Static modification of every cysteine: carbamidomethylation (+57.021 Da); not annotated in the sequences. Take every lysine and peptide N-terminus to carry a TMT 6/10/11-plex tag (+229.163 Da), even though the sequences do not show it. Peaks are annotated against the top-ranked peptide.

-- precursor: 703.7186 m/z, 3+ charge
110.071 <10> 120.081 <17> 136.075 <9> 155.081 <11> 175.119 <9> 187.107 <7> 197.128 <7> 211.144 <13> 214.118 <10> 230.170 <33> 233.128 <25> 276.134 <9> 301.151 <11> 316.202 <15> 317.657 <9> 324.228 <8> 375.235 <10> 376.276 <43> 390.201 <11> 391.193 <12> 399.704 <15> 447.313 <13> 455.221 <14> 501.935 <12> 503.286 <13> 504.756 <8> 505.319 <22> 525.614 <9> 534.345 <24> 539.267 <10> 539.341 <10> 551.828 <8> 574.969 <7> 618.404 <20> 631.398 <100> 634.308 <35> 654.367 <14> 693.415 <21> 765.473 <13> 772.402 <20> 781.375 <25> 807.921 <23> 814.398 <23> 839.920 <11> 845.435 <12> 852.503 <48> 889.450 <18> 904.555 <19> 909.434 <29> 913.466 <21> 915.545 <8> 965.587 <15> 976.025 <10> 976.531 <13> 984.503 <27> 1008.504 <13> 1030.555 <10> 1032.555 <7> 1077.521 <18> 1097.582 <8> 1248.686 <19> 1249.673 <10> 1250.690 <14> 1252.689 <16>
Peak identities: 631.398 [y4+], 376.276 [y1+], 634.308 [b3+], 230.170 [tag ion], 909.434 [b5+], 781.375 [b4+], 534.345 [y3+], 1077.521 [b7-H2O+], 120.081 [immonium F], 316.202 [y4++], 1008.504 [b6+], 447.313 [y2+], 845.435 [b5-CH4SO+], 301.151 [SVN internal], 915.545 [y7+]
Hits:
#1 M(+15.99)EQFQVSVNVAPSAK 0.99
PTMs: oxidation on M1
Calculated monoisotopic mass: 2108.1342 Da
Intensity explained: 37%
Cleavages seen: 9 of 14
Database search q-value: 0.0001
Protein match: Inter-alpha-trypsin inhibitor heavy chain 4 (ITIH4, A0ABI7XZM6)
Position in protein: 180-194
Observed mass: 2108.134 Da

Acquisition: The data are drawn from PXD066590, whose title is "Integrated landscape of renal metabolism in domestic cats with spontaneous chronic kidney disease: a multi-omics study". Organism(s): Felis catus. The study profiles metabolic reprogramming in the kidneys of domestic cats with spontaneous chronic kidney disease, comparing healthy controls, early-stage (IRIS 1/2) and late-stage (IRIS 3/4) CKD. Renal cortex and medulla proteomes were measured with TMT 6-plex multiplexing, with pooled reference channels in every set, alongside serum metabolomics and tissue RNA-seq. Recorded for this sample: material: kidney medulla. Digestion was done with trypsin. Measurements were performed with Orbitrap Fusion Lumos as the instrument.